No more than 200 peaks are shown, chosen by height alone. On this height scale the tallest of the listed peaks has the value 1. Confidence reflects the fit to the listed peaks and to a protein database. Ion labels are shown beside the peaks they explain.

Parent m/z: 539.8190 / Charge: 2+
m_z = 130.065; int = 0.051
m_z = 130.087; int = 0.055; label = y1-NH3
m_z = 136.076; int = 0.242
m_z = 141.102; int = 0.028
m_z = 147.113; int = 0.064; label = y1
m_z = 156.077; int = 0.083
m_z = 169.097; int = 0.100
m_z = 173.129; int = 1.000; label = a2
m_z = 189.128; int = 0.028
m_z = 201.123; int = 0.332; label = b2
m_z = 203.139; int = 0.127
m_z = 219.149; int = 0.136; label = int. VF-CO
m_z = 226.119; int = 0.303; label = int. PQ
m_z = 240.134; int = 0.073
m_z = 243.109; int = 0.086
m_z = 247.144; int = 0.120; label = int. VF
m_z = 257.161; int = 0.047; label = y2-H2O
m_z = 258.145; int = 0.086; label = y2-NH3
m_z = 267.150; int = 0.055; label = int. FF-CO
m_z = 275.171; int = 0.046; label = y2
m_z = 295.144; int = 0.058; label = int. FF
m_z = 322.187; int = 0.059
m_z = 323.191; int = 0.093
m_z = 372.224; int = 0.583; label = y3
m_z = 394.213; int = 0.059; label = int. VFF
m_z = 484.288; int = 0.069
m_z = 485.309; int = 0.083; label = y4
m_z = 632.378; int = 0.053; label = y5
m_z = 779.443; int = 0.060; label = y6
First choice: SIVFFLPQK (confidence 0.99)
Modified residues: none
Bonds covered: 7 of 8
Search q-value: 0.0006
Cleavage: one end was not made by the enzyme

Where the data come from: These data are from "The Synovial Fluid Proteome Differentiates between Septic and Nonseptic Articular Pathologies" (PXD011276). The sample was prepared from Equus caballus. Sample conditions: material: synovial fluid; health: osteochondrosis; extract: ProteoMiner low-abundance protein enrichment, on-bead tryptic digest. Proteins were subjected to digestion with trypsin. Recorded on Q Exactive.